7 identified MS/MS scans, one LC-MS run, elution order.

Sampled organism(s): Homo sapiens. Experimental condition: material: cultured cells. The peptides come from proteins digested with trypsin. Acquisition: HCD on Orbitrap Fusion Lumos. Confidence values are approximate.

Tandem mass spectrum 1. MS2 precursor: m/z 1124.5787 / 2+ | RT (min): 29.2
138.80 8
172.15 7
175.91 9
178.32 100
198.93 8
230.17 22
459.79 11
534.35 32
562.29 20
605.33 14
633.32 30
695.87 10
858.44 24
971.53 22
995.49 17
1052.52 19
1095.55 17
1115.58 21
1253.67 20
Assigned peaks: y3 = 534.35, y8 = 971.53, y12 = 1253.67, y13²⁺ = 695.87, b3 = 562.29, b4 = 633.32, b6 = 858.44, b7 = 995.49, b8 = 1052.52, a4 = 605.33, precursor-H2O²⁺ = 1115.58, whole tag = 230.17
Interpretation: [+229.1629]-ATC[+57.0215]APQHGAPGPGPADASK[+229.1629]
Estimated probability: 0.90
Mods: a TMT 6/10/11-plex tag on the N-terminus, carbamidomethylation on C3 and a TMT 6/10/11-plex tag on K19
Elemental formula: C90[13C]8H156N26[15N]2O30S
Bond coverage: 7 of 18
Protein's organism: Homo sapiens

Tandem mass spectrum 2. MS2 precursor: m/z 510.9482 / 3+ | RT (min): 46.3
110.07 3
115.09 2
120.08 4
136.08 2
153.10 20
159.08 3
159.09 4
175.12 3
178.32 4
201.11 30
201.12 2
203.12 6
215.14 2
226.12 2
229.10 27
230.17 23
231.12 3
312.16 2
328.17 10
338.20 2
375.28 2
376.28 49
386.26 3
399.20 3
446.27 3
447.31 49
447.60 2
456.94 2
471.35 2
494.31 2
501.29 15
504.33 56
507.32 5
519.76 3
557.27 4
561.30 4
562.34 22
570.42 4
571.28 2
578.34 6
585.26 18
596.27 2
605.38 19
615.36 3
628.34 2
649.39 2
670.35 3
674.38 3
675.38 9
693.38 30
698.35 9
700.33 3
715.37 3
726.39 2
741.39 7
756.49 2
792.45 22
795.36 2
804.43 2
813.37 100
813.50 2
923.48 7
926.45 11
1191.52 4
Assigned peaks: y1 = 376.28, y2 = 447.31, y3 = 504.33, y4 = 605.38, b3 = 399.20, b5 = 585.26, b6 = 698.35, b7 = 813.37, b8 = 926.45, b7-H2O = 795.36, a5 = 557.27, a6 = 670.35, int TG = 159.08, int LT = 215.14, whole tag = 230.17
Interpretation: [+42.0106]-AERGELDLTGAK[+229.1629]
Estimated probability: 0.99
Mods: acetylation on the N-terminus and a TMT 6/10/11-plex tag on K12
Elemental formula: C62[13C]4H112N17[15N]O23
Bond coverage: 8 of 11
Protein's organism: Homo sapiens

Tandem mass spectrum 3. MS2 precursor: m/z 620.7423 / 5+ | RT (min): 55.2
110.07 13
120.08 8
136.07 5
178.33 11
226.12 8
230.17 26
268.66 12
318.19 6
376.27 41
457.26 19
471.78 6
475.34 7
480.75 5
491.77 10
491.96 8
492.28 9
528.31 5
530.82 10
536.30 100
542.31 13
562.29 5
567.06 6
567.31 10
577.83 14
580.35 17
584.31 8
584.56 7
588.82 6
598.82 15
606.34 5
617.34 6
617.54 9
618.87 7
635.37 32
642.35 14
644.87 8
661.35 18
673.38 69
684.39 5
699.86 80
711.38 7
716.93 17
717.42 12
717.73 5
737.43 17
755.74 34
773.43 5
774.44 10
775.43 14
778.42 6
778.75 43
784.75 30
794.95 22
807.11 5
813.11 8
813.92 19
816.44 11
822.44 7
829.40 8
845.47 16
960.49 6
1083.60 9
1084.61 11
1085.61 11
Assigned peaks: y1 = 376.27, y2 = 536.30, y2²⁺ = 268.66, y3 = 635.37, y3²⁺ = 318.19, b3 = 562.29, b4 = 661.35, b5 = 774.44, b6 = 845.47, b7²⁺ = 491.77, b9²⁺ = 598.82, b17³⁺ = 755.74, b18³⁺ = 784.75, b19³⁺ = 822.44, precursor-NH3⁵⁺ = 617.34, H immonium = 110.07, whole tag = 230.17, precursor-NH3⁵⁺ iso1 = 617.54
Interpretation: [+229.1629]-NMSVIAHVDHGK[+229.1629]STLTDSLVC[+57.0215]K[+229.1629]
Estimated probability: 0.99
Mods: a TMT 6/10/11-plex tag on the N-terminus, a TMT 6/10/11-plex tag on K12, carbamidomethylation on C21 and a TMT 6/10/11-plex tag on K22
Elemental formula: C125[13C]12H230N33[15N]3O40S2
Bond coverage: 11 of 21
Protein's organism: Homo sapiens

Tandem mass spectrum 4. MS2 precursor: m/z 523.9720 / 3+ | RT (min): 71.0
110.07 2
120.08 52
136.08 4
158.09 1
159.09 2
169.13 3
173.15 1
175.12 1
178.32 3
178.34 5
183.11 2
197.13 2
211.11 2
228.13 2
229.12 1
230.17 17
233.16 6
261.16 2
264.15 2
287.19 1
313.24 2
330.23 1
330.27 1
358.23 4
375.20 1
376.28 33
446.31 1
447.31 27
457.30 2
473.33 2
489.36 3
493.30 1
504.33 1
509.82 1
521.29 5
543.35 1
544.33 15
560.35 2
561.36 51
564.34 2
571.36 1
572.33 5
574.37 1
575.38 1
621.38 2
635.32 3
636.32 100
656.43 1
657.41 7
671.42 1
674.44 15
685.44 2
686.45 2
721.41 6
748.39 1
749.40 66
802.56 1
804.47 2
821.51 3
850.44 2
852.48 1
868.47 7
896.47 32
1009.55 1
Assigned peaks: y1 = 376.28, y2 = 447.31, y3 = 561.36, y4 = 674.44, y5 = 821.51, b1 = 287.19, b2 = 358.23, b3 = 521.29, b4 = 636.32, b5 = 749.40, b6 = 896.47, b7 = 1009.55, y3-H2O = 543.35, y3-NH3 = 544.33, y4-H2O = 656.43, y4-NH3 = 657.41, a2 = 330.23, a3 = 493.30, a5 = 721.41, a6 = 868.47, int LN = 228.13, int DI = 229.12, int IF-CO = 233.16, int IF = 261.16, int FLN = 375.20, F immonium = 120.08, Y immonium = 136.08, whole tag = 230.17
Interpretation: [+229.1629]-GAYDIFLNAK[+229.1629]
Estimated probability: 0.99
Mods: a TMT 6/10/11-plex tag on the N-terminus and a TMT 6/10/11-plex tag on K10
Elemental formula: C68[13C]8H118N14[15N]2O19
Bond coverage: 9 of 9
Protein's organism: Homo sapiens

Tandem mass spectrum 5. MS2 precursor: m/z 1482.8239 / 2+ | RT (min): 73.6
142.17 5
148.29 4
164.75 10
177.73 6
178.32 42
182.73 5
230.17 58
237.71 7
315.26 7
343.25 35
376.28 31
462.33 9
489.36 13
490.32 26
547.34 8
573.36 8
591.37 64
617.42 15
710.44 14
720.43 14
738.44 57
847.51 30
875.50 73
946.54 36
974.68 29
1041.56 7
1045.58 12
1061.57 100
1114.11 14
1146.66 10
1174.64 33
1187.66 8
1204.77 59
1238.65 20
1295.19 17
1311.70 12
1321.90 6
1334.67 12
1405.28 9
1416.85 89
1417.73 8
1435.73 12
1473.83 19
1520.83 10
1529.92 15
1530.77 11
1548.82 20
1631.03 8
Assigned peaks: y1 = 376.28, y2 = 489.36, y3 = 617.42, y4 = 974.68, y6 = 1204.77, y8 = 1416.85, y9 = 1529.92, y14²⁺ = 1045.58, y15²⁺ = 1114.11, y16²⁺ = 1187.66, y18²⁺ = 1311.70, b1 = 343.25, b2 = 490.32, b3 = 591.37, b4 = 738.44, b5 = 875.50, b6 = 946.54, b7 = 1061.57, b8 = 1174.64, b9 = 1334.67, b10 = 1435.73, b11 = 1548.82, b17²⁺ = 1238.65, b18²⁺ = 1295.19, b3-H2O = 573.36, b4-H2O = 720.43, b10-H2O = 1417.73, a1 = 315.26, a2 = 462.33, a5 = 847.51, precursor-H2O²⁺ = 1473.83, whole tag = 230.17
Interpretation: [+229.1629]-LFTFHADIC[+57.0215]TLPDTEK[+229.1629]QIK[+229.1629]
Estimated probability: 0.99
Mods: a TMT 6/10/11-plex tag on the N-terminus, carbamidomethylation on C9, a TMT 6/10/11-plex tag on K16 and a TMT 6/10/11-plex tag on K19
Elemental formula: C127[13C]12H221N28[15N]3O37S
Bond coverage: 16 of 18
Protein's organism: Bos taurus

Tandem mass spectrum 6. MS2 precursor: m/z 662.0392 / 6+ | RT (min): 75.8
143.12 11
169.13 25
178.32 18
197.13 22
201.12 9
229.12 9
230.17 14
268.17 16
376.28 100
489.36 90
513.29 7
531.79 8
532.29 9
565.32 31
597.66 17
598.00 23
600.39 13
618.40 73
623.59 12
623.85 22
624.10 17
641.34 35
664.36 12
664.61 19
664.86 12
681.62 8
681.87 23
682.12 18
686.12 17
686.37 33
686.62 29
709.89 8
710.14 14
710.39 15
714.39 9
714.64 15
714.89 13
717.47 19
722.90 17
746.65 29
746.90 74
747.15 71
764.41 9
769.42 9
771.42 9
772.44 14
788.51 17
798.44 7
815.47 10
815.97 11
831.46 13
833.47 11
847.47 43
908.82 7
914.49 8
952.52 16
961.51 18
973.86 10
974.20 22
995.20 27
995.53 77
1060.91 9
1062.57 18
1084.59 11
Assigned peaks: y1 = 376.28, y2 = 489.36, y3 = 618.40, y4 = 717.47, y5 = 788.51, b12²⁺ = 769.42, b12³⁺ = 513.29, b13³⁺ = 532.29, b14²⁺ = 847.47, b14³⁺ = 565.32, b15³⁺ = 597.66, b16²⁺ = 961.51, b16³⁺ = 641.34, b21³⁺ = 914.49, b23³⁺ = 995.20, y3-H2O = 600.39, int PVA = 268.17, int PMPDK[+229.1629] = 798.44, whole tag = 230.17, b15³⁺ iso1 = 598.00, b23³⁺ iso1 = 995.53
Interpretation: [+229.1629]-SVVLM[+15.9949]SHLGRPDGVPMPDK[+229.1629]YSLEPVAVELK[+229.1629]
Estimated probability: 0.90
Mods: a TMT 6/10/11-plex tag on the N-terminus, oxidation on M5, a TMT 6/10/11-plex tag on K19 and a TMT 6/10/11-plex tag on K30
Elemental formula: C170[13C]12H299N40[15N]3O50S2
Bond coverage: 12 of 29
Protein's organism: Homo sapiens

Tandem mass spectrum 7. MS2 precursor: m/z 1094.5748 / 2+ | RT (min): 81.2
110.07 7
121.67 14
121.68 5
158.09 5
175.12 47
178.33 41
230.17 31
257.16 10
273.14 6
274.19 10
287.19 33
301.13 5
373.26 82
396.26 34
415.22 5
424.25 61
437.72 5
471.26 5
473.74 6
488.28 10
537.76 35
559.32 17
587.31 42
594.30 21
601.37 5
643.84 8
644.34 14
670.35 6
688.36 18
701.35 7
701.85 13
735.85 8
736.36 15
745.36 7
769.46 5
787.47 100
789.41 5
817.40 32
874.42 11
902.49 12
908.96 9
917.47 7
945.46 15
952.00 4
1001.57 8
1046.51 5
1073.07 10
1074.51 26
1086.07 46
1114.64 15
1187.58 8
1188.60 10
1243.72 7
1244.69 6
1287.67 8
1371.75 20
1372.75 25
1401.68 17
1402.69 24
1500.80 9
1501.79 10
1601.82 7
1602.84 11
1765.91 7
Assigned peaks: y1 = 175.12, y2 = 274.19, y3 = 373.26, y4 = 488.28, y5 = 601.37, y7 = 787.47, y8 = 902.49, y9 = 1001.57, y10 = 1114.64, y13 = 1371.75, y14 = 1500.80, y15 = 1601.82, b1 = 287.19, b2 = 424.25, b3 = 587.31, b4 = 688.36, b5 = 817.40, b6 = 874.42, b7 = 945.46, b8 = 1074.51, b9 = 1187.58, b9²⁺ = 594.30, b10²⁺ = 643.84, b11 = 1401.68, b11²⁺ = 701.35, y1-NH3 = 158.09, y2-NH3 = 257.16, y4-NH3 = 471.26, y7-H2O = 769.46, b4-H2O = 670.35, b12-H2O²⁺ = 735.85, a2 = 396.26, a3 = 559.32, a5 = 789.41, a7 = 917.47, a8 = 1046.51, precursor-NH3²⁺ = 1086.07, int HY-CO = 273.14, int HY = 301.13, int LVDS = 415.22, H immonium = 110.07, whole tag = 230.17, y13 iso1 = 1372.75, b11 iso1 = 1402.69, y14 iso1 = 1501.79
Interpretation: [+229.1629]-GHYTEGAELVDSVLDVVR
Estimated probability: 0.99
Mods: a TMT 6/10/11-plex tag on the N-terminus
Elemental formula: C93[13C]4H155N24[15N]O32
Bond coverage: 16 of 17